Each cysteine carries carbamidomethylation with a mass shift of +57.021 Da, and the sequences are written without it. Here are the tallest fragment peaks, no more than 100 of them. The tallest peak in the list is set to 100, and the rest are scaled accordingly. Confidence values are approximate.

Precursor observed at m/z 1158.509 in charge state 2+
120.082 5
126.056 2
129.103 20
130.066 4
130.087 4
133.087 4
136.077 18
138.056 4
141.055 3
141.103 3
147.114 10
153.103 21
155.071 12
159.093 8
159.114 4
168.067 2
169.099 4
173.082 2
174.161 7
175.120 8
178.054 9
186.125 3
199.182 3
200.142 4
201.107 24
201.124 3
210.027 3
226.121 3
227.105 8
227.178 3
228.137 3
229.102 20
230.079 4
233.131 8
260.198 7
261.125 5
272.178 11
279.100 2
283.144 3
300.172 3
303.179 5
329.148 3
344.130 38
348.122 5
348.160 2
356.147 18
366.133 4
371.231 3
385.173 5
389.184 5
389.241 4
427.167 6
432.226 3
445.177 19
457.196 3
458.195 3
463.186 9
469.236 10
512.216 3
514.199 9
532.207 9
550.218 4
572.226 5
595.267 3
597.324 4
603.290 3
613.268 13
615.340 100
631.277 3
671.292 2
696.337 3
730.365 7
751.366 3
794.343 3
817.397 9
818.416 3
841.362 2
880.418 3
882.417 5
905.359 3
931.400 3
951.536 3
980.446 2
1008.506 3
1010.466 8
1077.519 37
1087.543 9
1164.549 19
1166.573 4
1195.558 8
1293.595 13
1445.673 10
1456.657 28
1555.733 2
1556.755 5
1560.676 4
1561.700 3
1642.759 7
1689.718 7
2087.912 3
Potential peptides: unidentified
Neutral mass: 2315.003 Da

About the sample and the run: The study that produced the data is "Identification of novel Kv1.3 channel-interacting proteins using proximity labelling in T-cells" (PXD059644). Sampled organism(s): Homo sapiens. Proximity-labelling proteomics to find proteins interacting with the Kv1.3 potassium channel in Jurkat T cells. TurboID was fused to the N or C terminus of Kv1.3, or to a C-terminal fusion lacking the PDZ-binding motif, and stably expressed. Biotinylated proteins (streptavidin pull-down) and whole-cell proteomes were compared with untransduced control cells (n=3 per group). Recorded for this sample: strain: Jurkat clone E6-1; material: cells; medium: RPMI-1640 with 10% FBS. Cleavage enzyme: trypsin. Acquisition was done on Q Exactive. Fragments with a clear isotope pattern were recalculated as singly charged ions.